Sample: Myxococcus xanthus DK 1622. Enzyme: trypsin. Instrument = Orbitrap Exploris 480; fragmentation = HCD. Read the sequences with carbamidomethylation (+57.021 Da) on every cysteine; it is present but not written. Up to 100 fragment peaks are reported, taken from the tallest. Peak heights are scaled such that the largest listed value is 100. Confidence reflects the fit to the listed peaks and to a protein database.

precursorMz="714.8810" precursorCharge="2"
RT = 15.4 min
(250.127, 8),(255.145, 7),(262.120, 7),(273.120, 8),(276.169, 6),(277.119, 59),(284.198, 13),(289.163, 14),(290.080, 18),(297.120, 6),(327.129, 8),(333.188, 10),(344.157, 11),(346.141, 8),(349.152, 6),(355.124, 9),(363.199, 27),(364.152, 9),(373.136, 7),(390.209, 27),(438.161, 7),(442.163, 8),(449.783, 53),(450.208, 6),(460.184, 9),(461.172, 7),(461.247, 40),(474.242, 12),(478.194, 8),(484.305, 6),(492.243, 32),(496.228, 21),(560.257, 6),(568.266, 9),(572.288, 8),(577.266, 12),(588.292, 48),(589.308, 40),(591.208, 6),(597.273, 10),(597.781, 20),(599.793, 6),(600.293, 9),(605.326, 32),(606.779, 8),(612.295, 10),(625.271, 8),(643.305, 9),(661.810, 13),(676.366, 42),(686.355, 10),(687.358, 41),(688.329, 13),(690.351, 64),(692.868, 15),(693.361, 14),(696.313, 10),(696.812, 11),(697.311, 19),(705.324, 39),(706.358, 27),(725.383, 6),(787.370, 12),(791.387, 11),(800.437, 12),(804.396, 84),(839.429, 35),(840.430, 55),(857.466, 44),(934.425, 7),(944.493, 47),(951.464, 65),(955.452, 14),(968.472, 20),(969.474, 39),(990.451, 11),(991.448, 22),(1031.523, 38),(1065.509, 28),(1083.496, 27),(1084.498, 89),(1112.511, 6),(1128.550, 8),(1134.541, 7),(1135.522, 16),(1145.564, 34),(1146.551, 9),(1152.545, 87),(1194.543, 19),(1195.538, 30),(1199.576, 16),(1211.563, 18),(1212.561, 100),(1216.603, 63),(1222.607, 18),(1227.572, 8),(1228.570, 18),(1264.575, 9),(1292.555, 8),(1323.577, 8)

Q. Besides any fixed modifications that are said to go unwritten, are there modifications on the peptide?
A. None.

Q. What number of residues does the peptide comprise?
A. 14 residues.

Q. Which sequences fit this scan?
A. LVANSSGLVNNQGR - very high, 99%

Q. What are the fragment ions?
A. {"int ANS": 273.120, "b(3)": 284.198, "y(4)": 474.242, "y(5)": 588.292, "y(12)-H2O 2+": 599.793, "y(12)-NH3 2+": 600.293, "b(7)-NH3": 612.295, "y(6)": 687.358, "b(8)-NH3": 725.383, "y(7)": 800.437, "y(8)-NH3": 840.430, "y(8)": 857.466, "y(9)": 944.493, "y(10)": 1031.523, "y(11)-NH3": 1128.550, "y(11)": 1145.564, "y(12)-NH3": 1199.576, "y(12)": 1216.603}
Probable co-eluting peptide: FESNFNTQATNR [z=2] - b(2) 277.119, y(2) 289.163, b(3) 364.152, y(3) 390.209, y(4) 461.247, b(4) 478.194, y(5) 589.308, y(6) 690.351, y(7) 804.396, y(8) 951.464, y(9) 1065.509, y(10) 1152.545